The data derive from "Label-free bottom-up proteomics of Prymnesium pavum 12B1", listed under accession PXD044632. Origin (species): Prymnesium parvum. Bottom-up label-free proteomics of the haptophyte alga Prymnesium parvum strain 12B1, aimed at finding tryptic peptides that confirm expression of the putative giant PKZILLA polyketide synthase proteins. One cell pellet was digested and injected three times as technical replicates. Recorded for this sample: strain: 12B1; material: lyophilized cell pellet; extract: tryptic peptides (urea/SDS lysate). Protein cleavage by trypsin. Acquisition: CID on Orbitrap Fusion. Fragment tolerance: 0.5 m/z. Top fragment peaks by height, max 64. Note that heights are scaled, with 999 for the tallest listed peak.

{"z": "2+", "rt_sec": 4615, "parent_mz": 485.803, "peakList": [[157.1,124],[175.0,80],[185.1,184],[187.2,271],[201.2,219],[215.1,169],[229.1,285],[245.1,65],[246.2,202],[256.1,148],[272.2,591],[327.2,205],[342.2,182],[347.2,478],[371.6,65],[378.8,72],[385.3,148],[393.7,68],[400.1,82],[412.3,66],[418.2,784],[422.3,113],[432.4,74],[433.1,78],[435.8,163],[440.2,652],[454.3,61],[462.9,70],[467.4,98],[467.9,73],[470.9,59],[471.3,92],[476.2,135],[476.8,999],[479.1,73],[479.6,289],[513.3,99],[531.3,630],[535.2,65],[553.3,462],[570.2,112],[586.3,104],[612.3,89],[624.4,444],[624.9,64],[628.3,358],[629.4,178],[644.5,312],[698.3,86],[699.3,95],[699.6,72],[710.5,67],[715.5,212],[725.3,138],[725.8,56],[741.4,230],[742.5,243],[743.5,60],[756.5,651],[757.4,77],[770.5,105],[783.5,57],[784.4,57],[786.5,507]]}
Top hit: ALAALLATAR
Estimated probability: 99%
Modified residues: none
Elemental formula: C43H79N13O12
Bonds covered: 8 of 9
Protein match: Uncharacterized protein (AB1Y20_005872, A0AB34J030)
Fragment annotation: a2 or y1-H2O 157.1 | y1 175.0 | b2 185.1 | y2-NH3 229.1 | y2 246.2 | b3 256.1 | b4 327.2 | y3 347.2 | y8++ 393.7 | a5 412.3 | y4 418.2 | b5-H2O 422.3 | b5 440.2 | parent-H2O++ 476.8 | y5-H2O 513.3 | y5 531.3 | b6 553.3 | b7 624.4 | y6 644.5 | y7 715.5 | b8 725.3 | y8 786.5